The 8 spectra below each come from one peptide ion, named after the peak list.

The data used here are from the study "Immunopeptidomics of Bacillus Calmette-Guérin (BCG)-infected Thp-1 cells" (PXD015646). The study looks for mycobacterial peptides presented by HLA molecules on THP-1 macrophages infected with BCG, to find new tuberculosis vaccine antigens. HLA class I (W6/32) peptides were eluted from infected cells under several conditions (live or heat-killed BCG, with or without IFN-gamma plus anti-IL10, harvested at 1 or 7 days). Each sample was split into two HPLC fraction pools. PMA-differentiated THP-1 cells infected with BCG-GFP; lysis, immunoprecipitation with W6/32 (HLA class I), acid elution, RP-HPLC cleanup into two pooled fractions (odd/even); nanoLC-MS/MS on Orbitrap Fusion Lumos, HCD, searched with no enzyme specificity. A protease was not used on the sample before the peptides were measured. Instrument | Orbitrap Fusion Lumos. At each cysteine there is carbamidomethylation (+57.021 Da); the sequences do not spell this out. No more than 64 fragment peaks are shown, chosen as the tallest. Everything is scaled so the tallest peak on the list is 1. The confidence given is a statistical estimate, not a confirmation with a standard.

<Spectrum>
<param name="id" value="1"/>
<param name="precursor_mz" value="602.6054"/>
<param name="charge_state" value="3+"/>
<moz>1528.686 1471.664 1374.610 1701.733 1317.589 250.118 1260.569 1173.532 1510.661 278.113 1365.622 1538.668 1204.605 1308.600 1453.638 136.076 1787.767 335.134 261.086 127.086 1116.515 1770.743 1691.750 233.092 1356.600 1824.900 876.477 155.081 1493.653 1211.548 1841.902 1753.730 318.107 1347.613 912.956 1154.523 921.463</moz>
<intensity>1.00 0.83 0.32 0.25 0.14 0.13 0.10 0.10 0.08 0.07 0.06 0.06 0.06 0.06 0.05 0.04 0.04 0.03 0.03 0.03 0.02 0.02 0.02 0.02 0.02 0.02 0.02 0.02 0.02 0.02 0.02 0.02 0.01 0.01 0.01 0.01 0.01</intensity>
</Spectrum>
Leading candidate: NYGPGGSGGSGGYGGRSRY (90%)
Ions assigned: int(GP-CO) 127.086; immonium Y 136.076; int(GP) 155.081; a2 250.118; b2-NH3 261.086; b2 278.113; b3-NH3 318.107; b3 335.134; y11 1116.515; y12 1173.532; y13 1260.569; y14 1317.589; y15-H2O 1356.600; y15 1374.610; y16 1471.664; y17-H2O 1510.661; y17 1528.686; y18 1691.750

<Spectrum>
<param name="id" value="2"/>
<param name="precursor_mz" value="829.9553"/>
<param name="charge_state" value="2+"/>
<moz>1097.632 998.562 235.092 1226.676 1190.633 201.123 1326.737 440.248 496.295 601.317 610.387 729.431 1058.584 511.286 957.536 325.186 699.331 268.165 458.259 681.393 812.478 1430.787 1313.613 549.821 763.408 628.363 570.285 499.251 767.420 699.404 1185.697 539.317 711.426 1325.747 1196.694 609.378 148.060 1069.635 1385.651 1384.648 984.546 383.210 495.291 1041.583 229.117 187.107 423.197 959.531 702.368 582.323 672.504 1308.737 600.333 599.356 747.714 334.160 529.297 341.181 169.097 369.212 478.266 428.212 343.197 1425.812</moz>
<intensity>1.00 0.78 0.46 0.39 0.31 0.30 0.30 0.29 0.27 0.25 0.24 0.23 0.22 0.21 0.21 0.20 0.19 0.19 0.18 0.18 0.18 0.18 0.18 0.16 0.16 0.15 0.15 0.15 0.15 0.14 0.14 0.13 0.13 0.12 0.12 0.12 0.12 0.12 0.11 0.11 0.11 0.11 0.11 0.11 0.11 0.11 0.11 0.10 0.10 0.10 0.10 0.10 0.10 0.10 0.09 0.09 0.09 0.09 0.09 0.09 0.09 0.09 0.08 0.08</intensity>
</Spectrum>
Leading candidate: EVPNYKLITPAVVSE (99%)
Ions assigned: y1 148.060; a2 201.123; b2 229.117; y2 235.092; int(PAV) 268.165; y3 334.160; int(TPAV) 369.212; y6 601.317; y7 702.368; int(PNYKLI) 729.431; b8 957.536; b9 1058.584; b11 1226.676; b12 1325.747; y13 1430.787

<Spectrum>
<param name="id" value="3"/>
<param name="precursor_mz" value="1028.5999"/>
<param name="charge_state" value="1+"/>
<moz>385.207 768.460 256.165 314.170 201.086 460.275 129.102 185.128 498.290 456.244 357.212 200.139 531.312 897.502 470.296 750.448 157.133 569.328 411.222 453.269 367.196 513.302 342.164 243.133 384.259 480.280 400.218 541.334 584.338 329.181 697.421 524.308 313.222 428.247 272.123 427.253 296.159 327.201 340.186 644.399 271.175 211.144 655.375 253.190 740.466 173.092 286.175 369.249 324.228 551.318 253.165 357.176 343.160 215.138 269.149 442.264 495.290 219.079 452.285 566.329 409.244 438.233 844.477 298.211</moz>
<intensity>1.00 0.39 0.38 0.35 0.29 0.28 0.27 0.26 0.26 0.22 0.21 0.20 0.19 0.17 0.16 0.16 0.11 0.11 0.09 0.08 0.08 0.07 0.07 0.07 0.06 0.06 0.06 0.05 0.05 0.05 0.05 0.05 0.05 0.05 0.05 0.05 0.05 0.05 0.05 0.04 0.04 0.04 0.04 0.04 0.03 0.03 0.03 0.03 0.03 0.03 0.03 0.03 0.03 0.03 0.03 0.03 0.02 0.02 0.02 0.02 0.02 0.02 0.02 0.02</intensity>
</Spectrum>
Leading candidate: ALAEIAKAEL (99%)
Ions assigned: a2 157.133; int(AE-CO) 173.092; b2 185.128; int(AK) 200.139; int(AE) 201.086; y2-H2O 243.133; b3 256.165; int(AKA) 271.175; int(IAK) 313.222; y3-H2O 314.170; int(KAE) 329.181; a4 357.212; int(IAKA) 384.259; b4 385.207; int(AKAE) 400.218; int(LAEI) 427.253; y4-H2O 442.264; y4 460.275; a5 470.296; b5-H2O 480.280; b5 498.290; y5-H2O 513.302; y5 531.312; a6 541.334; b6-H2O 551.318; b6 569.328; y6 644.399; b7 697.421; a8 740.466; b8-H2O 750.448; b8 768.460; y8 844.477; b9 897.502

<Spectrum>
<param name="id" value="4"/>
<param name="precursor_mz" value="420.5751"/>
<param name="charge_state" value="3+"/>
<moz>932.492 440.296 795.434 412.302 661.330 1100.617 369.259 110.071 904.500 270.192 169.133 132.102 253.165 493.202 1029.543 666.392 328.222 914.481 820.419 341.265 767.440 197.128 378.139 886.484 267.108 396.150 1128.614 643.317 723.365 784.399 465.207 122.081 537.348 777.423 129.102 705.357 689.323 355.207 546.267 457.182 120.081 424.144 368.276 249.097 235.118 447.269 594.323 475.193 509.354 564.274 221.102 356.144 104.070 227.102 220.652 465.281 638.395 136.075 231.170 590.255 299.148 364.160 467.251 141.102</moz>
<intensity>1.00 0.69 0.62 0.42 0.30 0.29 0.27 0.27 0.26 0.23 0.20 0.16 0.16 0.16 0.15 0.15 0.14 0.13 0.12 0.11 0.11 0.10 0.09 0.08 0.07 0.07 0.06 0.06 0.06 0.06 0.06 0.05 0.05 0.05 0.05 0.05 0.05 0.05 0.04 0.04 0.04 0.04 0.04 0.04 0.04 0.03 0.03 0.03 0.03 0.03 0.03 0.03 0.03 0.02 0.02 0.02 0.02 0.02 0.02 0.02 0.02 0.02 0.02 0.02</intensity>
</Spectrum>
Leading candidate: LRVAPEEHPVL (99%)
Ions assigned: immonium H 110.071; y1 132.102; int(PV-CO) 169.133; int(PV) 197.128; b4 2+ 220.652; int(PE) 227.102; y2 231.170; int(HP) 235.118; int(EH-H2O) 249.097; b2-NH3 253.165; int(EH) 267.108; b2 270.192; y3 328.222; a3 341.265; int(PEE) 356.144; int(EHP) 364.160; b3 369.259; int(EEH-H2O) 378.139; int(EEH) 396.150; a4 412.302; b4 440.296; y4-H2O 447.269; y4 465.281; int(PEEH) 493.202; a5 509.354; b5 537.348; int(PEEHP) 590.255; y5 594.323; a6 638.395; b6 666.392; int(PEEHPV) 689.323; y6-H2O 705.357; y6 723.365; a7 767.440; b7-H2O 777.423; b7 795.434; y7 820.419; a8 904.500; b8-H2O 914.481; b8 932.492; b9 1029.543; a10 1100.617; b10 1128.614

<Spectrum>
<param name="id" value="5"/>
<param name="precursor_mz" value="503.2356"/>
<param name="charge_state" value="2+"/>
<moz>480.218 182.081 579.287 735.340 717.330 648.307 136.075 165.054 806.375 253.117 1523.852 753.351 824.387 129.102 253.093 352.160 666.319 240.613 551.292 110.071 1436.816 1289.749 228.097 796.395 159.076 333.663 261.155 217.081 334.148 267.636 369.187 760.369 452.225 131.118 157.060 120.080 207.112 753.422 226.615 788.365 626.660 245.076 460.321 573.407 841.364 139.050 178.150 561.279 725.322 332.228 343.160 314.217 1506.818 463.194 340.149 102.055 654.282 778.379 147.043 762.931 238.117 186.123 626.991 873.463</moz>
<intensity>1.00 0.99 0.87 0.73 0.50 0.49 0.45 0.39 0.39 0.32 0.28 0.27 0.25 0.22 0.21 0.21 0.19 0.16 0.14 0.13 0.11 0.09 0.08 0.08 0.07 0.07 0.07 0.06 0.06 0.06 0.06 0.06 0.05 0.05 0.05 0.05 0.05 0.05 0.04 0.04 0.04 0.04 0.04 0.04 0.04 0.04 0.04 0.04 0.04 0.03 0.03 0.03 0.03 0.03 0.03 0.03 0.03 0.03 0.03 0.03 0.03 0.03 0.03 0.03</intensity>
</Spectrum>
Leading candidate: HDVQVSSAY (99%)
Ions assigned: immonium H 110.071; immonium Y 136.075; int(SA) 159.076; y1 182.081; b4 2+ 240.613; b2 253.093; y2 253.117; b6 2+ 333.663; b3-H2O 334.148; y3 340.149; int(DVQ) 343.160; b3 352.160; a4 452.225; b4-NH3 463.194; b4 480.218; a5 551.292; b5-H2O 561.279; b5 579.287; b6-H2O 648.307; b6 666.319; b7-H2O 735.340; b7 753.351; a8 796.395; b8-H2O 806.375; b8 824.387

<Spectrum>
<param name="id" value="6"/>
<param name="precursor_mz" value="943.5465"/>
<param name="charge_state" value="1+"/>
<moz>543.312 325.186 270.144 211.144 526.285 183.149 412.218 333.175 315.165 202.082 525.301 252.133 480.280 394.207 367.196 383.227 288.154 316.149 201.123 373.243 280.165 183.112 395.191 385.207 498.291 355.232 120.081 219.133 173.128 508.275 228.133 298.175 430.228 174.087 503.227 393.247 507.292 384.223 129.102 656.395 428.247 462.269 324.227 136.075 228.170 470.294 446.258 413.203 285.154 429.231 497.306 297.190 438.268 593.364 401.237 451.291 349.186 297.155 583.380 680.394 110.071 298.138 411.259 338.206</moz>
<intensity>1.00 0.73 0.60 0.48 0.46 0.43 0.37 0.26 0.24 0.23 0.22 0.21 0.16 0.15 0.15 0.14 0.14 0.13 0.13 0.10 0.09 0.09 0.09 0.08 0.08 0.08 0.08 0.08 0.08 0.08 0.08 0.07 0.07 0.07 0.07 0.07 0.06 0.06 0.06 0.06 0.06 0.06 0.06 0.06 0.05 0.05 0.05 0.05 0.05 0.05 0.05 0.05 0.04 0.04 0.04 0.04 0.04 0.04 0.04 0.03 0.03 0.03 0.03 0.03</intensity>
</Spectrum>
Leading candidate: LSSLPLNSL (98%)
Ions assigned: a2 173.128; b2 201.123; y2 219.133; int(SLP-H2O) 280.165; b3 288.154; int(SLP) 298.175; y3-H2O 315.165; int(LPL) 324.227; int(PLN) 325.186; y3 333.175; a4 373.243; b4-H2O 383.227; int(SSLP) 385.207; b4 401.237; int(SLPL) 411.259; int(PLNS) 412.218; y4-H2O 428.247; y4-NH3 429.231; int(LPLN) 438.268; y4 446.258; a5 470.294; b5-H2O 480.280; b5 498.291; y5-H2O 525.301; y5-NH3 526.285; y5 543.312; b6-H2O 593.364; y6 656.395

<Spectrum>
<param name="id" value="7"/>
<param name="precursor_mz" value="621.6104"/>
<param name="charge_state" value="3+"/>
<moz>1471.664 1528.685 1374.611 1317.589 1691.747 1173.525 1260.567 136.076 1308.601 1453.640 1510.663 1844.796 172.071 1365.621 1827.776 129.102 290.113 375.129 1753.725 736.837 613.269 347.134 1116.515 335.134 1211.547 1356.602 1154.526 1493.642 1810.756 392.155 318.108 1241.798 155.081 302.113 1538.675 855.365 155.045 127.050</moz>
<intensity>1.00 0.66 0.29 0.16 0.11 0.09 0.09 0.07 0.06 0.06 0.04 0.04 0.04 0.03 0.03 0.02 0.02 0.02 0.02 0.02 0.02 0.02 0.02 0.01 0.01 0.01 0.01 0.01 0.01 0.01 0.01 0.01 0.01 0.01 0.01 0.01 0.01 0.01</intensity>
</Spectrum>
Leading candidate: GNYGPGGSGGSGGYGGRSRY (90%)
Ions assigned: immonium Y 136.076; b2-NH3 155.045; int(GP) 155.081; b2 172.071; b3-NH3 318.108; b3 335.134; b4-NH3 375.129; b4 392.155; y11 1116.515; y13 1260.567; y14 1317.589; y15-H2O 1356.602; y15 1374.611; y16-H2O 1453.640; y16 1471.664; y17-H2O 1510.663; y17 1528.685; y18 1691.747

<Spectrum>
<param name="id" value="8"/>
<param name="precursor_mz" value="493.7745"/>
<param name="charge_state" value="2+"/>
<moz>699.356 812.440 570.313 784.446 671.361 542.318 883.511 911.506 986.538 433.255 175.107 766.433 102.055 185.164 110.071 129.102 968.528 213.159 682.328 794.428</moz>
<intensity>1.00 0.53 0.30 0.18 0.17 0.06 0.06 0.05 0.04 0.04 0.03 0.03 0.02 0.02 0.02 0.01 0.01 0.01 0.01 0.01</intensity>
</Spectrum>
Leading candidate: RLYHELVG (90%); or LNRWELVG (5%)
Ions assigned (first sequence): immonium E 102.055; immonium H 110.071; y2 175.107; int(LV-CO) 185.164; int(LV) 213.159; b3 433.255; a4 542.318; b4 570.313; a5 671.361; b5-NH3 682.328; b5 699.356; a6 784.446; b6-H2O 794.428; b6 812.440; a7 883.511; b7 911.506; p 986.538